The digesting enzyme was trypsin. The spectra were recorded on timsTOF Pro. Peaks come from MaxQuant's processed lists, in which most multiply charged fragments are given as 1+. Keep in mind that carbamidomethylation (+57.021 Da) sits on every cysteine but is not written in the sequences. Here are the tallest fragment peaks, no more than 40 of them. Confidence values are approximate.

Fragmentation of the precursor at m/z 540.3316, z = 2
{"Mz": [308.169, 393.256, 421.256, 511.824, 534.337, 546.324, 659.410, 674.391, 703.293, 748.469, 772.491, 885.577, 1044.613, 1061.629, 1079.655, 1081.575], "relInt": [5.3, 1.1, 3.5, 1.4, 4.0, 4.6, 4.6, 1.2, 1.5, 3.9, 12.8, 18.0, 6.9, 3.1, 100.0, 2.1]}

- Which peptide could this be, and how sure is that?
  GHLLLK(+86.04)QGK [fairly high, 90%]

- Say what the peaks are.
  308.169 b3; 421.256 b4; 511.824 y8^2+; 534.337 b5; 546.324 y4; 659.410 y5; 748.469 b6; 772.491 y6; 885.577 y7; 1079.655 precursor

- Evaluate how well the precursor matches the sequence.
  theoretical_mz=540.3322; error=-1.1 ppm.